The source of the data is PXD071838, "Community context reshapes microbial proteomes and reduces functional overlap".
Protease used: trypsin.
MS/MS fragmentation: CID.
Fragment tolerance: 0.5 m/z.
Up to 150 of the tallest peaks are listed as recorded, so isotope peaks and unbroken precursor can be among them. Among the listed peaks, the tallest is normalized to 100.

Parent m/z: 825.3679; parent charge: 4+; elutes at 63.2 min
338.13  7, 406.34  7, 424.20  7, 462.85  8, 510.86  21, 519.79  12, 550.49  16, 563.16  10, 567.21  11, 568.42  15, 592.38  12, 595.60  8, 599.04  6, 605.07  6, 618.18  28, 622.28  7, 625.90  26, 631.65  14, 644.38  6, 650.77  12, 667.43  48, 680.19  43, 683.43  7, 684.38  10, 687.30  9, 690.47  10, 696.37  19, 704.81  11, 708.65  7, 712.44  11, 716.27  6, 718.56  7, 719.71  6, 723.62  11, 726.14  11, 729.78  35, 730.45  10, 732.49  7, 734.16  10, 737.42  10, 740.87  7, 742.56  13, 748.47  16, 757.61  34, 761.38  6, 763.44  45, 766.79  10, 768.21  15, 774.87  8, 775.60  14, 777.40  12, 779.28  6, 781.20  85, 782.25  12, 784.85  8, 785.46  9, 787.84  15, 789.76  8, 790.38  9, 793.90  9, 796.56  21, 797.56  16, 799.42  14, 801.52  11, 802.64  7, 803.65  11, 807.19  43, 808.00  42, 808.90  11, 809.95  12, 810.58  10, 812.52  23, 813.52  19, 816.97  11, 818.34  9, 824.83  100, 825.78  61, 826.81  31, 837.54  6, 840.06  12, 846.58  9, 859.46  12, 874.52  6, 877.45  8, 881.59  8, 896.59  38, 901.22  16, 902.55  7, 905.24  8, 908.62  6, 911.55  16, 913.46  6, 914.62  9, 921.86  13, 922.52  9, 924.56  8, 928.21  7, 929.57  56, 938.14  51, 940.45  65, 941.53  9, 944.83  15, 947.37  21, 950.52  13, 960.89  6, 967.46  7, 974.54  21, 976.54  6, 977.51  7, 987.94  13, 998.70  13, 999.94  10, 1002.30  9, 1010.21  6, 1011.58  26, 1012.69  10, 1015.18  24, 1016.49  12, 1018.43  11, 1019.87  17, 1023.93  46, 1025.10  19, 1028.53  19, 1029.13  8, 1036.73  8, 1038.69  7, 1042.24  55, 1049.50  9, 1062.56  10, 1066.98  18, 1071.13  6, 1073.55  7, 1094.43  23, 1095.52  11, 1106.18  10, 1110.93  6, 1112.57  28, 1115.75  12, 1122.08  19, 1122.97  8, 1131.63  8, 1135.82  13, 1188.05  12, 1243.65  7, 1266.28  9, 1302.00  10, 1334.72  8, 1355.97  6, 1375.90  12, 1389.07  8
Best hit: RVDHTDAENPVVTDEITYMTADEEDNYR [very strong]
Mods: none
Elemental formula: C137H208N38O55S
Intensity explained: 19%
Bond coverage: 14 of 27
Species: Butyrivibrio fibrisolvens
Neutral mass: 3297.442 Da
Identified fragments:
567.21: y4
618.18: b11^2+
622.28: y10^2+
667.43: b12^2+
696.37: y5
775.60: b14^2+
840.06: b15^2+
896.59: b16^2+
924.56: b8
938.14: b17-H2O^2+
940.45: y7
941.53: y7 13C
947.37: b17^2+
1011.58: y8
1012.69: y8 13C
1038.69: b9
1073.55: y18-H2O^2+
1094.43: b19^2+ or y9-H2O
1112.57: y9
1135.82: b10 or b20-H2O^2+
1243.65: y10